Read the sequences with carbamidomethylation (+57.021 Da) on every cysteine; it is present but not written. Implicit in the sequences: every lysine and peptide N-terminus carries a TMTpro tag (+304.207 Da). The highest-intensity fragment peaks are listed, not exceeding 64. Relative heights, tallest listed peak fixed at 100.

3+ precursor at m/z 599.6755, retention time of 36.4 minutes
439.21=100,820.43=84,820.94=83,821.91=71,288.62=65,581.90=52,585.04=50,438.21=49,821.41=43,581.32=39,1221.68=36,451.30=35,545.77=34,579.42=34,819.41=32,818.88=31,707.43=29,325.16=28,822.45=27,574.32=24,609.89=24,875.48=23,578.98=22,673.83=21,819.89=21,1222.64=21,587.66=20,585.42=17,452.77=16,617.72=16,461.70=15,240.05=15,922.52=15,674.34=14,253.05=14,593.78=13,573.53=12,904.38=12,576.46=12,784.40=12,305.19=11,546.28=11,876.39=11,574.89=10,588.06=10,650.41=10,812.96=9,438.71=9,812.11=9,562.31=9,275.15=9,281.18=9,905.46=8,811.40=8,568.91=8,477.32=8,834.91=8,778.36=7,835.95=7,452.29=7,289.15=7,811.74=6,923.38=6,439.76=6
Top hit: RDGSTTPAGAQK
Confidence: 99%
Mods: only the fixed ones
Elemental formula: C63[13C]14H131N19[15N]4O25
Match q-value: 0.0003
Protein: SD-repeat containing protein B domain-containing protein (KY5_0206c, A0A291Q152)
Residues: 565-576
Precursor neutral mass: 1796.005 Da
Assignments:
* 288.62 = b2++
* 438.21 = y6++
* 451.30 = y1
* 452.29 = y1 isotope
* 452.77 = b6-H2O++
* 461.70 = b6++
* 545.77 = b8++
* 562.31 = y2-NH3
* 576.46 = b2
* 579.42 = y2
* 593.78 = parent-H2O+++
* 609.89 = b10++
* 650.41 = y3
* 673.83 = b11++
* 707.43 = y4
* 778.36 = y5
* 875.48 = y6
* 876.39 = y6 isotope
* 922.52 = b6
* 923.38 = b6 isotope
* 1221.68 = y10
* 1222.64 = y10 isotope

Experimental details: This one is from Streptomyces formicae. Recorded for this sample: material: whole-cell biomass; medium: SFM agar; time: 5 days growth. Proteolytic enzyme: trypsin. Instrument used: Orbitrap Eclipse. Fragmentation used: CID. MS2 resolution: low (0.5 m/z tolerance).